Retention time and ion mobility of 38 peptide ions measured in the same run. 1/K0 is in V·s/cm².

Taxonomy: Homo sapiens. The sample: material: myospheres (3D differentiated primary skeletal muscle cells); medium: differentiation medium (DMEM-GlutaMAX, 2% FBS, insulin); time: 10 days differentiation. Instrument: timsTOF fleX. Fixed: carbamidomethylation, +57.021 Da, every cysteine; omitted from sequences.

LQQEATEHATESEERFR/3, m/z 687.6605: 11.3 min, 1/K0 0.910
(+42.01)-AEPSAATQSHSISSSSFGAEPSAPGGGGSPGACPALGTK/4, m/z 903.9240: 26.0 min, 1/K0 1.099
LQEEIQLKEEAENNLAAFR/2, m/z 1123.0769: 31.0 min, 1/K0 1.237
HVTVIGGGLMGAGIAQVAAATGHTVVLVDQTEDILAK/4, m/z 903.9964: 42.0 min, 1/K0 1.176
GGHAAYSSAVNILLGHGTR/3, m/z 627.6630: 27.2 min, 1/K0 0.891
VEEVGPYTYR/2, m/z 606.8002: 18.8 min, 1/K0 0.881
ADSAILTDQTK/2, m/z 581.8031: 14.0 min, 1/K0 0.882
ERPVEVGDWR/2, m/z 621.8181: 17.6 min, 1/K0 0.875
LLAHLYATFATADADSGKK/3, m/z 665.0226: 26.2 min, 1/K0 0.945
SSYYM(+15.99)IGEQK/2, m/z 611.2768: 15.9 min, 1/K0 0.875
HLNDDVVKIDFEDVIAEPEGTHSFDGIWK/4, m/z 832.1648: 36.6 min, 1/K0 1.043
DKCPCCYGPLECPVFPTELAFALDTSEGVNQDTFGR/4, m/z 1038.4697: 42.0 min, 1/K0 1.149
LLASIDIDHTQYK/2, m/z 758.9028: 24.0 min, 1/K0 1.048
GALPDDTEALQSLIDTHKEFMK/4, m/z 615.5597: 34.8 min, 1/K0 0.858
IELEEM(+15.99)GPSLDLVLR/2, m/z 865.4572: 36.2 min, 1/K0 1.065
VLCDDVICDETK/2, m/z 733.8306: 20.8 min, 1/K0 0.959
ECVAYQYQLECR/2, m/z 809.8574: 21.8 min, 1/K0 1.001
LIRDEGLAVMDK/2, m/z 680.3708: 20.6 min, 1/K0 0.953
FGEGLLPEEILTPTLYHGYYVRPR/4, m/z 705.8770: 37.2 min, 1/K0 0.944
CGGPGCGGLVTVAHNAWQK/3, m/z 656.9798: 23.5 min, 1/K0 0.937
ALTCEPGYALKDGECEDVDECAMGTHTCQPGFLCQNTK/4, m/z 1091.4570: 26.6 min, 1/K0 1.071
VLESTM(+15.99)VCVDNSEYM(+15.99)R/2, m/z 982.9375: 19.8 min, 1/K0 1.098
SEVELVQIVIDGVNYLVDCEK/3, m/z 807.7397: 42.1 min, 1/K0 1.013
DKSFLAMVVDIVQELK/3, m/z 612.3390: 42.1 min, 1/K0 0.901
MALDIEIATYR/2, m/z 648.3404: 33.2 min, 1/K0 0.926
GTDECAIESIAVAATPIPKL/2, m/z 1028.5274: 39.2 min, 1/K0 1.166
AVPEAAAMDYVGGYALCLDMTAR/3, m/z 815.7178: 40.0 min, 1/K0 1.028
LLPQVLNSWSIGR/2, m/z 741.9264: 36.6 min, 1/K0 0.978
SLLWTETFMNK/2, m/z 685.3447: 35.7 min, 1/K0 0.944
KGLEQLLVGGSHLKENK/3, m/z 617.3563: 20.6 min, 1/K0 0.900
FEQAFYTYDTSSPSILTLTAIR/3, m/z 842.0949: 40.8 min, 1/K0 1.062
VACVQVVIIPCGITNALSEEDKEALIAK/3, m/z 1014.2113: 38.5 min, 1/K0 1.114
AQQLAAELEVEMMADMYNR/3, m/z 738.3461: 41.3 min, 1/K0 0.968
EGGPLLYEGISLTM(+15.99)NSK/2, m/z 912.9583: 33.2 min, 1/K0 1.104
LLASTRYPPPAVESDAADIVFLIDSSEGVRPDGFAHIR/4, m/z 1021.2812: 41.4 min, 1/K0 1.136
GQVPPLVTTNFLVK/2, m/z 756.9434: 34.9 min, 1/K0 0.999
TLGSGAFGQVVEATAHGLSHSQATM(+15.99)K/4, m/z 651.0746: 30.9 min, 1/K0 0.894
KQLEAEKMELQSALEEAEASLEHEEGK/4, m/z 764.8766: 35.6 min, 1/K0 0.963